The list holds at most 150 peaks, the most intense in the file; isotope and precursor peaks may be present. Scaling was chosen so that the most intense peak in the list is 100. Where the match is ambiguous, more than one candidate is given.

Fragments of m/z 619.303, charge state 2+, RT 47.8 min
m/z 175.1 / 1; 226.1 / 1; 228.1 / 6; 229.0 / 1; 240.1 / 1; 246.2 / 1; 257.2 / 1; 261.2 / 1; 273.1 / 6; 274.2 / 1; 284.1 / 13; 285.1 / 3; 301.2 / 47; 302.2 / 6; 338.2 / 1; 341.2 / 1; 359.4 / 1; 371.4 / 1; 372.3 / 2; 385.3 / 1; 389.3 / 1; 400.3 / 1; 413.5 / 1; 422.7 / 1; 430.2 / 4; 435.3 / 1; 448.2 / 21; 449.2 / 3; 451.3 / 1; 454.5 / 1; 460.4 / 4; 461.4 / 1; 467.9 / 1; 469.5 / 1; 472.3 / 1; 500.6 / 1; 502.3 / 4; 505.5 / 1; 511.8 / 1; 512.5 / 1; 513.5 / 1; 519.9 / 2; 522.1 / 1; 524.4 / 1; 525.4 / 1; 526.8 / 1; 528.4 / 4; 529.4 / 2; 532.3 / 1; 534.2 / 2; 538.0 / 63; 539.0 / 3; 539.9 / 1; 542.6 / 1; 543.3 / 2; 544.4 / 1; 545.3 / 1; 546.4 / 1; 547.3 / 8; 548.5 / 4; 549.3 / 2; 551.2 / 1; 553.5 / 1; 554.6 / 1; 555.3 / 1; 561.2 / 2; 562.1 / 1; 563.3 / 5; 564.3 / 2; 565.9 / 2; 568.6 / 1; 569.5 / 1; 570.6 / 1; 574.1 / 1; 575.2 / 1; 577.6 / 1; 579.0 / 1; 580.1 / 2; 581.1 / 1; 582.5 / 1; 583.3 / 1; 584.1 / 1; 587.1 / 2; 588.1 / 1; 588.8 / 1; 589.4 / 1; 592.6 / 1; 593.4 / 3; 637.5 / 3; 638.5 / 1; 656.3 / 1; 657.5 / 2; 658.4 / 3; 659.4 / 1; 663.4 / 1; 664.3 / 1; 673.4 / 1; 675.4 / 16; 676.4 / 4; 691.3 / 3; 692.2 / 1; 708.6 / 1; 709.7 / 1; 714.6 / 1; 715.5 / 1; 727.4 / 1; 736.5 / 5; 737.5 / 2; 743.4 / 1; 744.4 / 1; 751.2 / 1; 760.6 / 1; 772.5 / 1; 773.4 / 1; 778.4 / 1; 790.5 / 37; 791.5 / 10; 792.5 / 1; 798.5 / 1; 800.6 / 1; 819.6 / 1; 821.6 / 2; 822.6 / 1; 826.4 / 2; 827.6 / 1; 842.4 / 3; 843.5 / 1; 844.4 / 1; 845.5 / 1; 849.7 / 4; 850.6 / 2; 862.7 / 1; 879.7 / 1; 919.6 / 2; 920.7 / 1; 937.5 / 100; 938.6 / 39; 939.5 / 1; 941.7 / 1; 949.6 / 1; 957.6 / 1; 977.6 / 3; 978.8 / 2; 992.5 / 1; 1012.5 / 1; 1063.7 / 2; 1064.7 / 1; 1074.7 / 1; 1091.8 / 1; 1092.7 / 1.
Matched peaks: 460.4 -> y4, 547.3 -> y5 +S, 675.4 -> y6 +Q, 790.5 -> y7 +D, 937.5 -> y8 +F, 538.0 -> y9++ +H, 301.2 -> b2 +YH, 448.2 -> b3 +F, 563.3 -> b4 +D, 691.3 -> b5 +Q, 228.1 -> y2-H2O, 658.4 -> y6-NH3, 919.6 -> y8-H2O, 284.1 -> b2-NH3, 430.2 -> b3-H2O, 273.1 -> a2, 449.2 -> b3 iso1, 461.4 -> y4 iso1, 548.5 -> y5 iso1, 564.3 -> b4 iso1, 659.4 -> y6-NH3 iso1, 676.4 -> y6 iso1, 692.2 -> b5 iso1, 791.5 -> y7 iso1, 920.7 -> y8-H2O iso1, 938.6 -> y8 iso1
Plausible peptides:
1. YHFDQSTLAR (confidence 99%)
Mods: none; Chemical formula: C55H80N16O17; Theoretical neutral mass: 1236.5887 Da; Bond coverage: 6 of 9; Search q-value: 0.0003; Measured neutral mass: 1236.591 Da

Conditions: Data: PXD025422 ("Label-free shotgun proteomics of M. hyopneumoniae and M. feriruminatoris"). The study's record names Mesomycoplasma hyopneumoniae 232 and Mycoplasma feriruminatoris. Sample conditions: strain: 232; material: cells; medium: Hayflick medium without glucose with 0.5% sodium pyruvate; time: 48 h growth. Proteolytic enzyme: trypsin. Fragmentation: CID; instrument: LTQ Orbitrap Velos. Expect fragment mass errors of up to 0.5 m/z.